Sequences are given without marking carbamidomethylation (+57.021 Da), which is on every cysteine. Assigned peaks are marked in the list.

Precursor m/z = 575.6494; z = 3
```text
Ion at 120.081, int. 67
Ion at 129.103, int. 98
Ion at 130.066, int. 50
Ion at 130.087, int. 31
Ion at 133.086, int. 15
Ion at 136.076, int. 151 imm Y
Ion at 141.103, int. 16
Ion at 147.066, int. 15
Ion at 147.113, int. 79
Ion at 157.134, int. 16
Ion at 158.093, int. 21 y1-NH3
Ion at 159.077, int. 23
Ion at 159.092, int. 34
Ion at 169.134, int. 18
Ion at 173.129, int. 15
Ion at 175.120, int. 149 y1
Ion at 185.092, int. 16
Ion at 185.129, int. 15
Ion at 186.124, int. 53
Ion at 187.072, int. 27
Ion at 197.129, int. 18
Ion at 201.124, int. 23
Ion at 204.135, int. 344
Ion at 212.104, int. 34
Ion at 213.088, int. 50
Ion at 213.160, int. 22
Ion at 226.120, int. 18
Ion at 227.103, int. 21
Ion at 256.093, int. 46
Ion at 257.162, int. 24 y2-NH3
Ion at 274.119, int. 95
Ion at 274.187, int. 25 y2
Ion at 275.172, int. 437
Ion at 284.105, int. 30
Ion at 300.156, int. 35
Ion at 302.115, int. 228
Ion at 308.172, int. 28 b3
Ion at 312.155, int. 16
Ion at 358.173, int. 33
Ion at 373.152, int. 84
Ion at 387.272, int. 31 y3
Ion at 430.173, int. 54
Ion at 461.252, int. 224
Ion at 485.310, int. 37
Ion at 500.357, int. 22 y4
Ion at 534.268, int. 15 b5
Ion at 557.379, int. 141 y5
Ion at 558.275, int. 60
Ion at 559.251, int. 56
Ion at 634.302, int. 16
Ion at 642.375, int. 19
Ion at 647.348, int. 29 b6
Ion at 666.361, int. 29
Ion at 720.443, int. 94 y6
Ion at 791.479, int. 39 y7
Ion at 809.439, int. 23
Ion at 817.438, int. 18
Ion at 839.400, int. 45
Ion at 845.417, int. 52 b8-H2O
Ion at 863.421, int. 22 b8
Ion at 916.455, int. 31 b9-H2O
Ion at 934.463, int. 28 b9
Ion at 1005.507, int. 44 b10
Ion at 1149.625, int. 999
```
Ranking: {"AVHPELESAAYGLLVR": "99%"}
Mods: none
Formula: C78H125N21O23
Calculated mass: 1723.9257 Da
Precursor error: +0.4 ppm
Backbone bonds with an ion: 11 of 15

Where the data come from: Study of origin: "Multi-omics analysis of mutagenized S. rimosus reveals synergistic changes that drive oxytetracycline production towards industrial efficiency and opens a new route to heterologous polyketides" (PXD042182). The sample material stems from Streptomyces rimosus subsp. rimosus. Recorded for this sample: material: cells. Digested with trypsin. Instrument used: Q Exactive HF. The peak lists were processed by MaxQuant, which moves fragments of known charge to their 1+ m/z.